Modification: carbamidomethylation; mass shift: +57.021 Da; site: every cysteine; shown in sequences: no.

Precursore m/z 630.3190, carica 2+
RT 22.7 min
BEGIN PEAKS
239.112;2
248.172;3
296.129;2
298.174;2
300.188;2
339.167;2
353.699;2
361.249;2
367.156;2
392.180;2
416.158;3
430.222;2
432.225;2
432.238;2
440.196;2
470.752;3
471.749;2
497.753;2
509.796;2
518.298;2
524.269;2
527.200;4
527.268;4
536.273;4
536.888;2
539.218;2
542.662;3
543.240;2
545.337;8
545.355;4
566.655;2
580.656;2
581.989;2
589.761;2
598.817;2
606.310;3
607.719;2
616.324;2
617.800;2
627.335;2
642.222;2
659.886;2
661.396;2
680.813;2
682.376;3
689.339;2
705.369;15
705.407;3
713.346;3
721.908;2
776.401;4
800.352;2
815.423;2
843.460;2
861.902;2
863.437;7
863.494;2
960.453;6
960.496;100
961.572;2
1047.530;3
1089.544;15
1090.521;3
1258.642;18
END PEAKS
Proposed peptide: AVEPSACPSLTK
Chance of being right: 0.99
Mods: only the fixed ones
Explained intensity: 53%
Bond coverage: 7 of 11
Precursor neutral mass: 1258.623 Da
Residues the ladder does not order: A1-V2, P8-S9, L10-K12
Assigned peaks: 960.496 is y9 | 1089.544 is y10 | 705.369 is y6 | 545.337 is y5 | 863.437 is y8 | 776.401 is y7 | 536.273 is y10-H2O^2 | 471.749 is y9-H2O^2 | 432.225 is y8^2 | 361.249 is y3

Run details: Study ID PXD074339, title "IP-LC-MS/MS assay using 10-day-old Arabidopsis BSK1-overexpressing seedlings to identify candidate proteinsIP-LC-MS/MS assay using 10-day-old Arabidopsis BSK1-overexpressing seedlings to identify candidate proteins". Derived from Arabidopsis thaliana. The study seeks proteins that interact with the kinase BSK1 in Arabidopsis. Sample details: material: seedlings; time: 10 days; extract: anti-GFP immunoprecipitation. Protease used: trypsin. Spectra from timsTOF Pro, fragmentation method CID.